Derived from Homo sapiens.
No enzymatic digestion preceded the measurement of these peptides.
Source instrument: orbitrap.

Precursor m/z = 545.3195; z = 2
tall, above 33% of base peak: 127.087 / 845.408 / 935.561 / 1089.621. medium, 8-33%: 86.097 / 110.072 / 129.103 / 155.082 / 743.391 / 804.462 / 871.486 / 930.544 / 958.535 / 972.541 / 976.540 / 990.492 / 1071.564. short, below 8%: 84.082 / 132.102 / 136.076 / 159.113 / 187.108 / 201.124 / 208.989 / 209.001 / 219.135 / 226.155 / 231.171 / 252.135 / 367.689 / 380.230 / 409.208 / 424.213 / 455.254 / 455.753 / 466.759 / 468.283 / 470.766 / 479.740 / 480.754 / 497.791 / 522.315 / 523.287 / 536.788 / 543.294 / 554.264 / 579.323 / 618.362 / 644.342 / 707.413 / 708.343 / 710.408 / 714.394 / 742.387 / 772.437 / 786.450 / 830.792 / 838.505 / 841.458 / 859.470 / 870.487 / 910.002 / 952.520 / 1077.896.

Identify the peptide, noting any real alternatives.
GPPKYTKSVL - 99%

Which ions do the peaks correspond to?
y_1 132.102
y_2 231.171
y_6 710.408
y_7 838.505
y_8 935.561
y_8++ 468.283
b_2 155.082
b_3 252.135
b_4 380.230
b_5 543.294
b_6 644.342
b_7 772.437
b_8 859.470
b_9 958.535
b_8-H2O 841.458
b_9-H2O++ 470.766
a_2 127.087
a_9 930.544
int PKYTK 618.362
Imm-K-NH3 84.082
Imm-L/I 86.097
Imm-Y 136.076